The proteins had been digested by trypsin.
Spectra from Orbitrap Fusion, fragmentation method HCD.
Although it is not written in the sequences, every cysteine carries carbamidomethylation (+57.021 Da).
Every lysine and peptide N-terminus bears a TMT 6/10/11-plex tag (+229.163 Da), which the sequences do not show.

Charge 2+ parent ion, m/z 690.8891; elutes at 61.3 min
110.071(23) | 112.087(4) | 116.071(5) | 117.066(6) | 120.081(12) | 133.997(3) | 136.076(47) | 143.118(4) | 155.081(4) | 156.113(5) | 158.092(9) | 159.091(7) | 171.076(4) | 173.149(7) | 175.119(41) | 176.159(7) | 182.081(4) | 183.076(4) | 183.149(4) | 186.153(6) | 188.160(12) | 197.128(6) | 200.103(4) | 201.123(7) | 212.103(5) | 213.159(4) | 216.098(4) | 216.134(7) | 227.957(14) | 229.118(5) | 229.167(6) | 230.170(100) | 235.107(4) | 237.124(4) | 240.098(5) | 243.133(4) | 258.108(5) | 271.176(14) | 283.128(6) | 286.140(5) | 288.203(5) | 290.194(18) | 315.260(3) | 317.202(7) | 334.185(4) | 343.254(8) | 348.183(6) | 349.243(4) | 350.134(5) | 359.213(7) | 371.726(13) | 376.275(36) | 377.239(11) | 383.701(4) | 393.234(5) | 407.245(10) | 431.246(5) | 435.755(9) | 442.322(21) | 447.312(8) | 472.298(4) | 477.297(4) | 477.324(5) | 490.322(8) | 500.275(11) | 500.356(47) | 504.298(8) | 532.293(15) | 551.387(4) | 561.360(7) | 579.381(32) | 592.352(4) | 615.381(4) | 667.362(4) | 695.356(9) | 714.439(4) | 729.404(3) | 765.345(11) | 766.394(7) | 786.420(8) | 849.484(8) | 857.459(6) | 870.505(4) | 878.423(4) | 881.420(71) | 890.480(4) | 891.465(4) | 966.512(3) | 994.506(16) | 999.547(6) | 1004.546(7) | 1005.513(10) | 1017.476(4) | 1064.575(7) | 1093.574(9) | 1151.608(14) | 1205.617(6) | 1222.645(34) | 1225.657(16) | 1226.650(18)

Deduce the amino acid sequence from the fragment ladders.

The precursor m/z of 690.8891 at charge 2+ translates to a neutral mass of 1379.764 Da.

y series read C-terminus first; origin at water plus a proton (19.018):
y1 175.119: +156.101 = R
y2 288.203: +113.084 = L/I
y4 500.356: +212.153 = possibly L/I + V
y5 615.381: +115.025 = D
y7 849.484: +234.103 = possibly A + Y, or F + S, or H + P
y9 1064.575: +215.091 = possibly N + T, or Q + S
Difference between MH+ and the last y ion: 316.20 = S with the terminal +229.16

The b ions, taken from the N-terminus, build up from a proton (1.007):
b1 317.202: +316.195 = S with the terminal +229.16
b2 431.246: +114.044 = N
b3 532.293: +101.047 = T
b4 695.356: +163.063 = Y
b5 766.394: +71.038 = A
b6 881.420: +115.026 = D
b7 994.506: +113.086 = L/I
b8 1093.574: +99.068 = V
End of the b ladder to MH+ - H2O: 269.19 = possibly L/I + R

The match is the peptide SNTYADLVIR. Its calculated mass is 1379.761 Da. These steps cannot tell L from I.

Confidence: confident
Peak annotations:
175.119 → y(1)
288.203 → y(2)
500.356 → y(4)
615.381 → y(5)
849.484 → y(7)
1064.575 → y(9)
317.202 → b(1)
431.246 → b(2)
532.293 → b(3)
695.356 → b(4)
766.394 → b(5)
881.420 → b(6)
994.506 → b(7)
1093.574 → b(8)
158.092 → y(1)-NH3
271.176 → y(2)-NH3
504.298 → a(3)
667.362 → a(4)
966.512 → a(7)
350.134 → internal-YAD
112.087 → immonium R-NH3
136.076 → immonium Y
230.170 → intact tag